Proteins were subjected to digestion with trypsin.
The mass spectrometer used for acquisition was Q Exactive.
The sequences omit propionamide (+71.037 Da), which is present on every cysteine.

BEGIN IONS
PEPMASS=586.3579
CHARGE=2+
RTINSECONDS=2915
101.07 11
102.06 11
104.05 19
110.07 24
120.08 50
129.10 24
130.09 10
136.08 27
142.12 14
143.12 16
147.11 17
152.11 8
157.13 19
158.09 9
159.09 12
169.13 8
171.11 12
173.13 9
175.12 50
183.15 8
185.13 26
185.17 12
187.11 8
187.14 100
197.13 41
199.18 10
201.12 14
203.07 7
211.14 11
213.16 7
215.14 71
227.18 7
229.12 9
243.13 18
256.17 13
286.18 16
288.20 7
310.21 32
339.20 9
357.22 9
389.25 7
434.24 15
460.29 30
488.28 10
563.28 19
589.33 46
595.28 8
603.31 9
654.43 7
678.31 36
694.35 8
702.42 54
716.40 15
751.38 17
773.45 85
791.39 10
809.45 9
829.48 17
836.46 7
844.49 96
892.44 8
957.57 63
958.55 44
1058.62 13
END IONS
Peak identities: 175.12: y1, 288.20: y2, 389.25: y3, 460.29: y4, 589.33: y5, 702.42: y6, 773.45: y7, 844.49: y8, 957.57: y9, 1058.62: y10, 215.14: b2, 158.09: y1-NH3, 197.13: b2-H2O, 310.21: b3-H2O, 187.14: a2, 157.13: int(LA-CO), 185.13: int(LA), 243.13: int(LE), 256.17: int(LAA), 286.18: int(TLA), 357.22: int(TLAA), 102.06: Imm-E
Rank 1: LTLAALEATLR [0.99]
PTMs: none
Chemical formula: C52H94N14O16
Calculated monoisotopic mass: 1170.6972 Da
Precursor error: +3.4 ppm
Share of listed intensity explained: 57%
Bonds covered: 10 of 10
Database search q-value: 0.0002
Measured neutral mass: 1170.701 Da
Order taken from the database: none